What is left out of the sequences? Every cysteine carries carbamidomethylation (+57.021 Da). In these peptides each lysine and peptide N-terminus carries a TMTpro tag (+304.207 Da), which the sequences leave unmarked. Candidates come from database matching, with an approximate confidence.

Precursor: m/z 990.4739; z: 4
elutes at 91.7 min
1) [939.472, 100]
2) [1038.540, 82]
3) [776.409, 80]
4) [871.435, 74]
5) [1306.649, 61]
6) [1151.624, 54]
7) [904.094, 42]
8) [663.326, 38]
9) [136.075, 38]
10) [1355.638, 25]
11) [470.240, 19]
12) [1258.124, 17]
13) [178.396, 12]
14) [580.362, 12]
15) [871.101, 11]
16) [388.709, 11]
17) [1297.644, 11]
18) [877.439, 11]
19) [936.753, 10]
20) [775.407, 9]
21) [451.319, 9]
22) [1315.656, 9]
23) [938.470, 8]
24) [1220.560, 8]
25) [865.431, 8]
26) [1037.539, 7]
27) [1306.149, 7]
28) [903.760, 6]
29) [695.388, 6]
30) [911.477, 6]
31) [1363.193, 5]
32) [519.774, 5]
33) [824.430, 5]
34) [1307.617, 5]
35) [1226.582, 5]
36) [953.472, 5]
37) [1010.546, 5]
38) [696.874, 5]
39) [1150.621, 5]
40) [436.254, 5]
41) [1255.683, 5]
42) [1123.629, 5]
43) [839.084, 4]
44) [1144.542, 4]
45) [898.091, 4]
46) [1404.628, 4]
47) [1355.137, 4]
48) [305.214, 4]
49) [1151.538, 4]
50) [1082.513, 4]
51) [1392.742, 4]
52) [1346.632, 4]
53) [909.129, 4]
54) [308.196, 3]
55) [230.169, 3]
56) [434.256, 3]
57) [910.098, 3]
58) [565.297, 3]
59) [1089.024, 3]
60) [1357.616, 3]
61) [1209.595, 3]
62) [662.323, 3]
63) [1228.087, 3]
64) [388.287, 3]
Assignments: [(451.32, "y1 +K"), (580.36, "y2 +E"), (695.39, "y3 +D"), (824.43, "y4 +E"), (953.47, "y5 +E"), (1082.51, "y6 +E"), (1404.63, "y17 2+"), (936.75, "y17 3+"), (434.26, "b1 +E"), (663.33, "b3 +ND"), (776.41, "b4 +L"), (939.47, "b5 +Y"), (1038.54, "b6 +V"), (1151.62, "b7 +L"), (1151.54, "y7-H3PO4"), (1355.64, "y17-H3PO4 2+"), (911.48, "a5"), (1010.55, "a6"), (1123.63, "a7"), (308.20, "internal-LPP"), (436.25, "internal-PPLQ"), (565.30, "internal-PPLQE"), (136.08, "Imm-Y"), (305.21, "cleaved tag")]
Suggested sequence: ENDLYVLPPLQEEEKHS(ph)S(ph)EEEDEK
Confidence in the match: 99%
Modified residues: phosphorylation on S17 and phosphorylation on S18 | Elemental formula: C147[13C]21H265N33[15N]6O65P2 | Explained intensity: 55% | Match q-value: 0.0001 | From protein: DNA excision repair protein ERCC-5 (ERCC5, P28715) | Precursor neutral mass: 3957.866 Da | Order not fixed by the main ion series: N2-D3, P8-S18

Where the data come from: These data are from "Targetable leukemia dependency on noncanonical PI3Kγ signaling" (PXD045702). Taxonomy: Homo sapiens. Urea lysis, reduction/alkylation, LysC/trypsin digestion, TMTpro-18plex labelling, Fe-NTA phosphopeptide enrichment (mini-phos), StageTip desalting; nanoLC on Accucore C18 column, Orbitrap Fusion Lumos with FAIMSpro, high-resolution MS2. Digestion: trypsin. The fragmentation method was HCD, and the measurements were made on Orbitrap Fusion Lumos.